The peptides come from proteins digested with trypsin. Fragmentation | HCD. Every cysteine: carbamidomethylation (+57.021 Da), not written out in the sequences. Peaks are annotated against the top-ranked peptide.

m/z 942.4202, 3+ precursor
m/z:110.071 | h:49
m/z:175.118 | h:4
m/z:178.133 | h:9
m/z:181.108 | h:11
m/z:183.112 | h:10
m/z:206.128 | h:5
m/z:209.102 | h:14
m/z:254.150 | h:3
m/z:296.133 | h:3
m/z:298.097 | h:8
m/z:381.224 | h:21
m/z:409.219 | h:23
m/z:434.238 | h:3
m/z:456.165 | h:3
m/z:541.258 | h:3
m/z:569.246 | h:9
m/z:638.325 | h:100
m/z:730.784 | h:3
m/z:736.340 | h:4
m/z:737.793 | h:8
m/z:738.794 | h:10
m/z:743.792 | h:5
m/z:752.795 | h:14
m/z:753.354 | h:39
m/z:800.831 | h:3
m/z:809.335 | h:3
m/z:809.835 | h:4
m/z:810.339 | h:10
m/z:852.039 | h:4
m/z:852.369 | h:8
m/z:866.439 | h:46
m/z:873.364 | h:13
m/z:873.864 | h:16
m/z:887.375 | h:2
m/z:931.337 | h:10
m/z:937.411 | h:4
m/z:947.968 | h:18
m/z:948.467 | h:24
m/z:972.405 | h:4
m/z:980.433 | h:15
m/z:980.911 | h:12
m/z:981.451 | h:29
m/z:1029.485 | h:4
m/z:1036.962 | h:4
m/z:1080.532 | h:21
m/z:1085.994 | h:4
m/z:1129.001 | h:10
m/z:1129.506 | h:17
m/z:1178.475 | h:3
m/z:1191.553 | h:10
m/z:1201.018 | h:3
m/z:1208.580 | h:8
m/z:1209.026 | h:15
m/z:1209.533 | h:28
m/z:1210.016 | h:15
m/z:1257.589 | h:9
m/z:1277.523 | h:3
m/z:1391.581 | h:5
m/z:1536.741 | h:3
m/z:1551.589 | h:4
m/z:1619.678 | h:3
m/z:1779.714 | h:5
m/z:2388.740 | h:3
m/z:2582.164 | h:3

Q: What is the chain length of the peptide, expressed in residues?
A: Its length is 25 residues.

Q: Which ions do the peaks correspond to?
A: {"175.118": "y1", "434.238": "y4", "638.325": "y6", "753.354": "y7", "866.439": "y8", "981.451": "y9", "1080.532": "y10", "1208.580": "y11", "1536.741": "y14", "947.968": "y17^2+", "1129.001": "y20^2+", "1209.026": "y21^2+", "852.039": "y22^3+", "409.219": "b4", "569.246": "b5", "931.337": "b8", "752.795": "b13^2+", "809.335": "b14^2+", "873.364": "b15^2+", "980.433": "b17^2+", "1036.962": "b18^2+", "736.340": "y7-NH3", "1191.553": "y11-NH3", "183.112": "b2-H2O", "254.150": "b3-H2O", "743.792": "b13-H2O^2+", "800.831": "b14-NH3^2+", "381.224": "a4", "541.258": "a5", "181.108": "int. AH-CO", "209.102": "int. AH", "296.133": "int. SAH", "298.097": "int. HC", "456.165": "int. SAHC", "110.071": "imm(H)", "809.835": "b14^2+ 13C", "852.369": "y22^3+ 13C", "873.864": "b15^2+ 13C", "948.467": "y17^2+ 13C", "1129.506": "y20^2+ 13C", "1209.533": "y21^2+ 13C"}

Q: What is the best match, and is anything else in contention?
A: LSAHCSCDSRDNTLQVDIN(deam)GFTTGR
Assignment confidence: 99%